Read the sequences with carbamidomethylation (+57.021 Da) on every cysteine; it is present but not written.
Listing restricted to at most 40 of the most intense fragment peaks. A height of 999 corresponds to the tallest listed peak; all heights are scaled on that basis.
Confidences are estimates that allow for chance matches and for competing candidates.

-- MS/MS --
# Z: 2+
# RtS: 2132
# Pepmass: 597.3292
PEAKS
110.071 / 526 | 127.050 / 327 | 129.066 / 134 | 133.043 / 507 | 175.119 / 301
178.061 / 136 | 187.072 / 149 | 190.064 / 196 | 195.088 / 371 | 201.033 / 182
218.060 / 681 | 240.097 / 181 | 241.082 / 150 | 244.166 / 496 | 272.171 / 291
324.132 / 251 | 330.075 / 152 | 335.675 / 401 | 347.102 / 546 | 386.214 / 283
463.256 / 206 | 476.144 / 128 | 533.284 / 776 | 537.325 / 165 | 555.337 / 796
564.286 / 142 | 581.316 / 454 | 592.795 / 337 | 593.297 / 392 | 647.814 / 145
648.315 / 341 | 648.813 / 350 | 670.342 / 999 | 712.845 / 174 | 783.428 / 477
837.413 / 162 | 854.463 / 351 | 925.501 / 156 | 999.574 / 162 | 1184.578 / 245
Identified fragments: 244.166: y2, 999.574: y9, 195.088: b2, 324.132: b3, 837.413: b8, 110.071: H immonium
Best hit: GHEVTLEALPK
Match probability: 0.90
Not ruled out: none found
Mods: none
Formula: C53H88N14O17
Precursor mass error: -1.1 ppm
Bonds covered: 4 of 10
Protein's organism: Homo sapiens
Observed mass: 1192.644 Da
Order not shown by the fragments: G1-H2, V4-A8, P10-K11

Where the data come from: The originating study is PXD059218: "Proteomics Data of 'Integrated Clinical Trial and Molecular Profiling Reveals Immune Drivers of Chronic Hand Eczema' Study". Taxon: Homo sapiens. enzyme=trypsin. Mass spectrometer Orbitrap Exploris 480, fragmentation HCD.